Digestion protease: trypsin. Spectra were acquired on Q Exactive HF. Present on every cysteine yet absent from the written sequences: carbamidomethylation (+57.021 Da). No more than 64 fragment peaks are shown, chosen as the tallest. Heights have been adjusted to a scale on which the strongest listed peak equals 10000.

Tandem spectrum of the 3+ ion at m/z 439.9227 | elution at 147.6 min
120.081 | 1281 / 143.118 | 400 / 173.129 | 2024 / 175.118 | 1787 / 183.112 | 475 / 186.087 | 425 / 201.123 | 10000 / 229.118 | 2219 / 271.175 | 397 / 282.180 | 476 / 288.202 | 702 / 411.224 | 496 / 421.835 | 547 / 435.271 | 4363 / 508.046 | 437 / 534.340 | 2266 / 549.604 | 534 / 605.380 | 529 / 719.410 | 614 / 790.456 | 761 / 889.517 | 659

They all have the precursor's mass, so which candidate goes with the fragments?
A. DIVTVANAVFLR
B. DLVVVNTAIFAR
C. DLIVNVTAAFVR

(A)

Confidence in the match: confident
Annotated peaks:
y1: 175.118
y2: 288.202
y3: 435.271
y4: 534.340
y5: 605.380
y6: 719.410
y7: 790.456
y8: 889.517
b2: 229.118
y2-NH3: 271.175
b4-H2O: 411.224
a2: 201.123
internal AN: 186.087
F immonium: 120.081